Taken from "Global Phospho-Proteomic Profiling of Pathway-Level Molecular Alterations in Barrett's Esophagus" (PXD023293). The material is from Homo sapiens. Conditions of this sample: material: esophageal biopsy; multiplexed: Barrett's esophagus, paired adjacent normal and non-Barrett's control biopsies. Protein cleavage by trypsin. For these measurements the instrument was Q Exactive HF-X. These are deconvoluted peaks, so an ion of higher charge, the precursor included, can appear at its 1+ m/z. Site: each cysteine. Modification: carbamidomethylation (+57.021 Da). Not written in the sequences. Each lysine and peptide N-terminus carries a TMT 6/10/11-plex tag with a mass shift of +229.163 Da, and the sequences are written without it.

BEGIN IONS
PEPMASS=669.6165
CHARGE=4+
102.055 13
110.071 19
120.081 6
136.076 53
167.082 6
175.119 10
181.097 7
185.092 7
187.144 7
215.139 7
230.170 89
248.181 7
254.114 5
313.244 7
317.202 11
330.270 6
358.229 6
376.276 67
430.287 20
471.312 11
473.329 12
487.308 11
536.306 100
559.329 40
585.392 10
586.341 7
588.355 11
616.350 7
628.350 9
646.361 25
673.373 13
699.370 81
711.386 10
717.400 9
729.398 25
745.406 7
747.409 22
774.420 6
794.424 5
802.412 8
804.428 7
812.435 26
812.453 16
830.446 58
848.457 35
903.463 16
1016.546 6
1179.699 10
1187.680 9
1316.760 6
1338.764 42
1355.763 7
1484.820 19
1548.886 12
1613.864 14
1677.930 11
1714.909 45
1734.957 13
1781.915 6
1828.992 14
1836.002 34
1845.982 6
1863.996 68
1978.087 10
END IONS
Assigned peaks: 102.055 -> E immonium, 136.076 -> Y immonium, 187.144 -> internal TL-CO, 215.139 -> internal TL, 230.170 -> tag ion, 317.202 -> b1, 376.276 -> y1, 430.287 -> b2, 487.308 -> internal EK, 536.306 -> y2, 559.329 -> b3, 588.355 -> internal TEK, 616.350 -> internal EKE, 628.350 -> b4-H2O, 646.361 -> b4, 673.373 -> internal EKEG, 699.370 -> y3, 717.400 -> internal TEKE, 729.398 -> b5-H2O, 747.409 -> b5, 812.453 -> y4, 830.446 -> b6-H2O, 848.457 -> b6, 1484.820 -> y8, 1548.886 -> b10, 1613.864 -> y9, 1677.930 -> b11, 1714.909 -> y10, 1734.957 -> b12, 1836.002 -> a13, 1845.982 -> b13-H2O, 1863.996 -> b13
First choice: SLESTTLTEKEGEIYCK (99%)
Modifications: only the fixed ones; Chemical formula: C108[13C]12H198N23[15N]3O39S; Calculated mass: 2674.4344 Da; Precursor mass error: +0.9 ppm; Intensity explained: 75%; Bond coverage: 16 of 16; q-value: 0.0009; Organism: Homo sapiens; Precursor neutral mass: 2674.437 Da; Order not fixed by the main ion series: none